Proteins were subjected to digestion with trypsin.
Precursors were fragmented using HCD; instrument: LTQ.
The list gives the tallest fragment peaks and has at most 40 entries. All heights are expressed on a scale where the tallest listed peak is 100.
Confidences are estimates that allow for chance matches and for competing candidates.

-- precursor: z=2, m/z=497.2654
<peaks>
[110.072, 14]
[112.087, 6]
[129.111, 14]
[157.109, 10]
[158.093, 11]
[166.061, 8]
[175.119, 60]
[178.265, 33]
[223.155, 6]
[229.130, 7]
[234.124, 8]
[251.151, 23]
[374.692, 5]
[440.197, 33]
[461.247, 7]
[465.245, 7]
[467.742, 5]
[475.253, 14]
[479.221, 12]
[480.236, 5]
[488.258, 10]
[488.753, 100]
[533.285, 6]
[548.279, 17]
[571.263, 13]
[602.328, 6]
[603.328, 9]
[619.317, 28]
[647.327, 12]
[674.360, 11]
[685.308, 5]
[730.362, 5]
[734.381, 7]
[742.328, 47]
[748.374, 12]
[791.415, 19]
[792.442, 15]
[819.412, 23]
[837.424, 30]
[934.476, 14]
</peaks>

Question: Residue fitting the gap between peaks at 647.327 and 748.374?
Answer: Delta = 101.047; match: threonine (T) (residue mass 101.048).

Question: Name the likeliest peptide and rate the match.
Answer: RYNVNTAR [secure]

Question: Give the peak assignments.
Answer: imm R-NH3 at 112.087, y1-H2O at 157.109, y1-NH3 at 158.093, y1 at 175.119, y2-NH3 at 229.130, b6 2+ at 374.692, y4 at 461.247, precursor-H2O 2+ at 488.258, precursor-NH3 2+ at 488.753, b4 at 533.285, b5 at 647.327, y6 at 674.360, b6-H2O at 730.362, b6 at 748.374, a7 at 791.415, b7 at 819.412, y7 at 837.424

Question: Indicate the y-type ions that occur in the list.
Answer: y1, y4, y6 and y7.

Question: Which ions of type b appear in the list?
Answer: b4, b5, b6 and b7.

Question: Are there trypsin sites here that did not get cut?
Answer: 1, C-terminal to R1.